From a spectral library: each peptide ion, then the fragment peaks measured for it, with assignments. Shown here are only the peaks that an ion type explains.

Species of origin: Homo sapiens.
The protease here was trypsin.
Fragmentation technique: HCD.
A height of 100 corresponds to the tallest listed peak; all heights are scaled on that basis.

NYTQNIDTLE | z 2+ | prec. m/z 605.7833
130.050	26 = y(1)-18
136.076	24 = Imm-Y
148.061	100 = y(1)
187.144	19 = int. TL-28
199.072	9 = int. DT-18
215.139	18 = int. TL
217.082	11 = int. DT
230.114	10 = int. TQ
250.119	47 = a(2)
261.145	58 = y(2)
278.114	33 = b(2)
344.158	17 = int. TQN
361.152	12 = b(3)-18
457.240	9 = int. TQNI
471.220	9 = int. QNID
489.213	9 = b(4)-18
507.221	9 = b(4)
621.267	29 = b(5)
717.325	19 = b(6)-17
734.350	39 = b(6)
849.376	16 = b(7)
932.418	18 = b(8)-18
933.406	27 = b(8)-17
950.425	22 = b(8)
Estimated probability: 0.99